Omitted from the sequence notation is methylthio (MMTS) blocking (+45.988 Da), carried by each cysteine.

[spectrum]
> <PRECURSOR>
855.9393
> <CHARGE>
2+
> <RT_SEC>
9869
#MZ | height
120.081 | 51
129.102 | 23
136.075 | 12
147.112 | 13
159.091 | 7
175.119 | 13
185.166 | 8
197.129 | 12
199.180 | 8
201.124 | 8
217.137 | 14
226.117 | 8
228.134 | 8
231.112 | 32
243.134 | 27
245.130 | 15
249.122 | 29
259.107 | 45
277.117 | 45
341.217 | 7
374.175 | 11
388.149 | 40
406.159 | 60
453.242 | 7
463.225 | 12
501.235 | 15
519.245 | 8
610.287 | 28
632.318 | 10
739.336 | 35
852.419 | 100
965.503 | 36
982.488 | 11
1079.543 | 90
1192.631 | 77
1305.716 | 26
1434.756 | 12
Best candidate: EFEILNILEFNSSR
Est. probability: 99%
Protein: Phospholipid-transporting ATPase DNF1 (DNF1, P32660); Position in protein: 833-846; Residues the ladder does not order: E1-F2, N11-S13
Fragment assignments:
y(1) 175.119
y(4) 463.225
y(5) 610.287
y(6) 739.336
y(7) 852.419
y(8) 965.503
y(9) 1079.543
y(10) 1192.631
y(11) 1305.716
y(12) 1434.756
b(2) 277.117
b(3) 406.159
b(4) 519.245
b(2)-18 259.107
b(3)-18 388.149
b(4)-18 501.235
a(2) 249.122
internal-LN 228.134
internal-EI 243.134
internal-ILN 341.217
Imm-F 120.081

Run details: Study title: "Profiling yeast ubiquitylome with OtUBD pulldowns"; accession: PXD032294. The sample was prepared from Saccharomyces cerevisiae. Conditions of this sample: material: whole cell lysate, affinity pulldown eluate; medium: YPD; time: mid-exponential phase. The peptides result from digestion with trypsin. Data acquired on Q Exactive.